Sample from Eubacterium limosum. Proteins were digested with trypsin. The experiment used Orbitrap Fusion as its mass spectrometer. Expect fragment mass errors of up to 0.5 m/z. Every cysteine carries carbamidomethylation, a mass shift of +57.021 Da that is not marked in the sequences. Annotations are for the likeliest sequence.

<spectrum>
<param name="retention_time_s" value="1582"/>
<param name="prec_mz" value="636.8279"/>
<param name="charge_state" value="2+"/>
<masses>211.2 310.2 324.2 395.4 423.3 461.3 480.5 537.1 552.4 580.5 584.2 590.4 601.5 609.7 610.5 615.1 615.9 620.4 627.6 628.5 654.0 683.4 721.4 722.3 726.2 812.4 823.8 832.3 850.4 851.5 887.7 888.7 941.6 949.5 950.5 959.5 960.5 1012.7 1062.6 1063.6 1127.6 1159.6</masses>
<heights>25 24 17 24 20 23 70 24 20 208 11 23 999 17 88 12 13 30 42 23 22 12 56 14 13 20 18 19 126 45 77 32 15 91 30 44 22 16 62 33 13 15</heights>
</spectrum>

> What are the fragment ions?
461.3 -> y4 | 590.4 -> y5 +E | 721.4 -> y6 +M | 850.4 -> y7 +E | 949.5 -> y8 +V | 1062.6 -> y9 +L | 580.5 -> y10^2 +P | 211.2 -> b2 +LP | 423.3 -> b4 +LV | 552.4 -> b5 +E | 683.4 -> b6 +M | 812.4 -> b7 +E | 941.6 -> b8 +E | 395.4 -> a4 | 722.3 -> y6 iso1 | 851.5 -> y7 iso1 | 950.5 -> y8 iso1 | 1063.6 -> y9 iso1

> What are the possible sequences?
1) LPLVEMEEANK [secure, 99%]

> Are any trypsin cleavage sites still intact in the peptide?
No, none.